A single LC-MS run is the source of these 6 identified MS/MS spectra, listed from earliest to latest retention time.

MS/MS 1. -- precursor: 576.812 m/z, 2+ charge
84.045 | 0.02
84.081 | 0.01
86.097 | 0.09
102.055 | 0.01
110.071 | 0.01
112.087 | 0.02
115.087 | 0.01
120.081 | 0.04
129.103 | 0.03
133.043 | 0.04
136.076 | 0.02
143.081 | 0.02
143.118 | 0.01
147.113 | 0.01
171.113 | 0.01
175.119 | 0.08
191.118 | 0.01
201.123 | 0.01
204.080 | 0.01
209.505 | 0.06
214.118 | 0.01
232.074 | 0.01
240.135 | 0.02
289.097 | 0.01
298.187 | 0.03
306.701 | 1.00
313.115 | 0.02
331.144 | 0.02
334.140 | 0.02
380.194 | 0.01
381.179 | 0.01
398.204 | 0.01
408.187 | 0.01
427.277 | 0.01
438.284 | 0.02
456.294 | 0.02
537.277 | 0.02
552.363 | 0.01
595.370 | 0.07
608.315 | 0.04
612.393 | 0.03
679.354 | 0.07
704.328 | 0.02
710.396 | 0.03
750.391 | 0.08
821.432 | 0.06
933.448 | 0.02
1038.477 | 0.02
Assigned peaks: 175.119 (y1), 612.393 (y5), 306.701 (y5++), 313.115 (b3), 427.277 (y3-NH3), 595.370 (y5-NH3), 298.187 (y5-NH3++), 710.396 (y6-NH3), 408.187 (b4-H2O), 84.045 (a1), 201.123 (int SI), 438.284 (int PALR), 86.097 (imm(L/I)), 112.087 (imm(R-NH3))
Candidates:
1) [-17.0265]-QNSIDPALRR (prob. 0.90)
Calculated mass: 1151.6047 Da; Cleavages seen: 3 of 9; Observed mass: 1151.609 Da

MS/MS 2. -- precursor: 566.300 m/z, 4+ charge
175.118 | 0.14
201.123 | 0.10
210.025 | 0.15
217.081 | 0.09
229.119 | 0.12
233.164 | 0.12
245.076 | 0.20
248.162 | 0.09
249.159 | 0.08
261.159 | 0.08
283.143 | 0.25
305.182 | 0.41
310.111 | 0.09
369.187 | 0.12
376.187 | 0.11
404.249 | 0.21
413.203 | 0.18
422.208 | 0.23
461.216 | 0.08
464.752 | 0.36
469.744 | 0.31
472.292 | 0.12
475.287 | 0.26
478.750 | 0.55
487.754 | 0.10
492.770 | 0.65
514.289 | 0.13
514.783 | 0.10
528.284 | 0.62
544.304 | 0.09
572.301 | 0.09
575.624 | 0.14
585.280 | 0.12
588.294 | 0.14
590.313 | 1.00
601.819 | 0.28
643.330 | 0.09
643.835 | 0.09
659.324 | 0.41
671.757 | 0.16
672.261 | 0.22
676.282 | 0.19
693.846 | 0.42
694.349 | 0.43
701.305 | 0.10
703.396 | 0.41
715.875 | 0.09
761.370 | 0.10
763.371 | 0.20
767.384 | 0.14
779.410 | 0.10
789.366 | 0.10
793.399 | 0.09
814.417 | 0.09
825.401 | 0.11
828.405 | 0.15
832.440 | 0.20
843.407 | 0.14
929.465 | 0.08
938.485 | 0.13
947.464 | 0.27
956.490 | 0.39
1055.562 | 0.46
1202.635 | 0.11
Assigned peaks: 248.162 (y2), 305.182 (y3), 404.249 (y4), 475.287 (y5), 590.313 (y6), 703.396 (y7), 832.440 (y8), 947.464 (y9), 659.324 (b6), 843.407 (b8), 422.208 (b8++), 956.490 (b9), 478.750 (b9++), 1055.562 (b10), 528.284 (b10++), 1202.635 (b11), 601.819 (b11++), 715.875 (b13++), 572.301 (y6-H2O), 825.401 (b8-H2O), 413.203 (b8-H2O++), 938.485 (b9-H2O), 469.744 (b9-H2O++), 201.123 (int SI), 217.081 (int DE-CO), 229.119 (int ID), 233.164 (int FI-CO), 245.076 (int DE), 261.159 (int FI), 376.187 (int FID)
Candidates:
1) LAHEHAPSIVFIDEIDAVGTK (prob. 0.99)
Calculated mass: 2261.1692 Da; Cleavages seen: 13 of 20; Observed mass: 2261.171 Da

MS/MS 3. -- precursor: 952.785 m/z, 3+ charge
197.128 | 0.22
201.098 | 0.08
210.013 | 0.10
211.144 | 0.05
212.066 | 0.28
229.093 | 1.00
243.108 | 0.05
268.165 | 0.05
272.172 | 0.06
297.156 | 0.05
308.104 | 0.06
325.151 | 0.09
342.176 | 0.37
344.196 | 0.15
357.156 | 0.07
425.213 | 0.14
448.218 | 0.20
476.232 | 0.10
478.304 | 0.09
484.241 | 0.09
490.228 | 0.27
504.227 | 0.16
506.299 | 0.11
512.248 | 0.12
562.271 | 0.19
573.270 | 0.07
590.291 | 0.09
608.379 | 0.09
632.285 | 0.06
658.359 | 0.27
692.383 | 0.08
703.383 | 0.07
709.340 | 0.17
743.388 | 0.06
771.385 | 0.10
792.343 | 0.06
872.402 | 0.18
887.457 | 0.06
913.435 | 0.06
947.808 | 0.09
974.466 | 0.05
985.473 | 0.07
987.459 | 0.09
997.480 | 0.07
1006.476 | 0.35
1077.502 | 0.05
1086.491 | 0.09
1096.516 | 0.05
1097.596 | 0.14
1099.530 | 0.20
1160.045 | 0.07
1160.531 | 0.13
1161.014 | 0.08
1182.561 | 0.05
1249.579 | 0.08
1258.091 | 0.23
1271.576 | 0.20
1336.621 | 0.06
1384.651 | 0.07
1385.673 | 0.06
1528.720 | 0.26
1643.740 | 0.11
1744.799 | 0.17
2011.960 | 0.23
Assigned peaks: 425.213 (y3), 562.271 (y4), 709.340 (y5), 872.402 (y6), 1099.530 (y8), 1271.576 (y10), 1384.651 (y11), 1528.720 (y13), 1643.740 (y14), 1744.799 (y15), 2011.960 (y18), 1006.476 (y18++), 1086.491 (y19++), 1258.091 (y22++), 229.093 (b2), 342.176 (b3), 484.241 (y7-H2O++), 997.480 (y18-H2O++), 1249.579 (y22-NH3++), 212.066 (b2-NH3), 325.151 (b3-NH3), 201.098 (a2), 197.128 (int PV), 211.144 (int IP), 268.165 (int PGL), 308.104 (int FC[+57.0215]), 344.196 (int PVF), 504.227 (int PVFC[+57.0215])
Candidates:
1) NNIPVFC[+57.0215]PGLTDGSLGDNLYFHSYR (prob. 0.99)
Calculated mass: 2855.3337 Da; Cleavages seen: 14 of 24; Observed mass: 2855.333 Da

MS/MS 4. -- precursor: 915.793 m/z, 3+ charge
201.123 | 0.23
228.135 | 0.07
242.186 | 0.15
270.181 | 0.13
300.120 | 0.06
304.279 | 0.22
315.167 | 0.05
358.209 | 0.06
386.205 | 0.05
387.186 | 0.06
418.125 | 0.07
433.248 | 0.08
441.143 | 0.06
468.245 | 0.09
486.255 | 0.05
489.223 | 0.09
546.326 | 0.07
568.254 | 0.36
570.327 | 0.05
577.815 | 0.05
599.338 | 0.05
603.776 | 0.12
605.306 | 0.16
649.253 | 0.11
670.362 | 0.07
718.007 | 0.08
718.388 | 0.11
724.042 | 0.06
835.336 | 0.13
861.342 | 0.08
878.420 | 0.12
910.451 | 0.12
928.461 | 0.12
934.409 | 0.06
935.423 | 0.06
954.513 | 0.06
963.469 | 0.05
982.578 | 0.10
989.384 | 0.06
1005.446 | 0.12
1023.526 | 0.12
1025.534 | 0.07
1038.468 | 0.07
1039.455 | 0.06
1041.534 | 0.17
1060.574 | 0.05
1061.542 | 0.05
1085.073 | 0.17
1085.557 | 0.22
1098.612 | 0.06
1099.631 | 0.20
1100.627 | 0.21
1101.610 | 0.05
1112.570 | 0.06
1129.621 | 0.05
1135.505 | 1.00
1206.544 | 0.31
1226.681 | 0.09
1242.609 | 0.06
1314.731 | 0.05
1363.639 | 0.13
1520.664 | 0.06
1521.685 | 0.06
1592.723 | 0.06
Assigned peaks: 605.306 (y5), 718.388 (y6), 878.420 (y7), 1135.505 (y9), 568.254 (y9++), 1206.544 (y10), 603.776 (y10++), 201.123 (b2), 387.186 (b4), 486.255 (b5), 599.338 (b6), 928.461 (b9), 1041.534 (b10), 468.245 (b5-H2O), 910.451 (b9-H2O), 1023.526 (b10-H2O), 228.135 (int GGI), 270.181 (int GVL), 315.167 (int SGGI)
Candidates:
1) TVEGVLEEALLASGGIAPC[+57.0215]C[+57.0215]LGC[+57.0215]LQK (prob. 0.90)
Calculated mass: 2744.3547 Da; Cleavages seen: 11 of 25; Observed mass: 2744.357 Da

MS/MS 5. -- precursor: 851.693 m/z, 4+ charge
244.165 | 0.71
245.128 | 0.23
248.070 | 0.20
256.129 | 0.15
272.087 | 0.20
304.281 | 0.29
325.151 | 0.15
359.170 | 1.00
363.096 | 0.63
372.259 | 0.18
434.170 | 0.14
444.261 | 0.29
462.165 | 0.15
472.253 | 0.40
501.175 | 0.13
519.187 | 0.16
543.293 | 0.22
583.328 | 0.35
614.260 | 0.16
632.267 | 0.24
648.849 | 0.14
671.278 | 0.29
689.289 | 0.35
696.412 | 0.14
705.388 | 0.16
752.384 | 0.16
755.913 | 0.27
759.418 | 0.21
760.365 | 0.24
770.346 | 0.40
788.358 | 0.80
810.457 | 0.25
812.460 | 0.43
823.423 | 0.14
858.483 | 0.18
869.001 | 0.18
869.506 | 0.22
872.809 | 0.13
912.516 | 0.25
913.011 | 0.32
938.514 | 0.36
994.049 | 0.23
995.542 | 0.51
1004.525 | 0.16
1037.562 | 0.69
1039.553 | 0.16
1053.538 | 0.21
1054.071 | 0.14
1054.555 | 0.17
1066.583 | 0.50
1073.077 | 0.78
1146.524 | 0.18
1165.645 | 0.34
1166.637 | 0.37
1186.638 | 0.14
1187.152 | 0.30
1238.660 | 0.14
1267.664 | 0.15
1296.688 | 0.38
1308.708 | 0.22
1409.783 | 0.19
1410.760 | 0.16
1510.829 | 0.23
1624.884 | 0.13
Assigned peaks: 244.165 (y2), 372.259 (y3), 759.418 (y6), 858.483 (y7), 995.542 (y8), 1066.583 (y9), 1165.645 (y10), 583.328 (y10++), 1296.688 (y11), 648.849 (y11++), 1409.783 (y12), 705.388 (y12++), 1510.829 (y13), 755.913 (y13++), 812.460 (y14++), 869.001 (y15++), 912.516 (y16++), 994.049 (y17++), 1037.562 (y18++), 1073.077 (y19++), 1186.638 (y21++), 1308.708 (y23++), 872.809 (y23+++), 248.070 (b2), 363.096 (b3), 462.165 (b4), 519.187 (b5), 632.267 (b6), 689.289 (b7), 788.358 (b8), 1146.524 (b11), 501.175 (b5-H2O), 614.260 (b6-H2O), 671.278 (b7-H2O), 770.346 (b8-H2O), 434.170 (a4), 760.365 (a8), 245.128 (int PF), 359.170 (int PFN), 472.253 (int PFNI), 543.293 (int PFNIA), 869.506 (y15++ isotope), 913.011 (y16++ isotope)
Candidates:
1) SC[+57.0215]DVGLGVPFNIASYSLLTLMVAHVC[+57.0215]NLKPK (prob. 0.99)
Calculated mass: 3402.7502 Da; Cleavages seen: 25 of 30; Observed mass: 3402.743 Da

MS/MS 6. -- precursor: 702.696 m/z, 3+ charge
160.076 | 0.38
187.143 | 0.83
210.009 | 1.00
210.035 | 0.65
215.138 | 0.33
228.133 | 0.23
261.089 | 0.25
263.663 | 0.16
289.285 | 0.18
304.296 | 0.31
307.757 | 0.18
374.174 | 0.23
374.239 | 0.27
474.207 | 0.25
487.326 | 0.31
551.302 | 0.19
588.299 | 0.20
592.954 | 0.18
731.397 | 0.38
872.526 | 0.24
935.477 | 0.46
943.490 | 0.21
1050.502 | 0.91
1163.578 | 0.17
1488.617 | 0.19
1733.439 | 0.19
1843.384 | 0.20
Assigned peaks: 374.239 (y4), 487.326 (y5), 731.397 (y7), 935.477 (y9), 1050.502 (y10), 1163.578 (y11), 215.138 (b2), 588.299 (b5), 943.490 (b8), 187.143 (a2), 228.133 (int LN), 261.089 (int ME), 374.174 (int LME)
Candidates:
1) TLMELLNQLDGFDELGAVK (prob. 0.90)
Calculated mass: 2105.0715 Da; Cleavages seen: 8 of 18; Observed mass: 2105.066 Da

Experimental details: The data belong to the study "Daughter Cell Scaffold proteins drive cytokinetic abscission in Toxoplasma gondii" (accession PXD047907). The sample under study is from Toxoplasma gondii GT1. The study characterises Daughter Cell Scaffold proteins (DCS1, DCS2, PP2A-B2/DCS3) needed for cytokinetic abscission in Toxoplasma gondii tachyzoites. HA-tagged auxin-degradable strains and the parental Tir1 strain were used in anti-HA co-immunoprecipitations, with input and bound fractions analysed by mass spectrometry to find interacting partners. Sample conditions: material: tachyzoites. Cleaved with trypsin. Spectra from Q Exactive.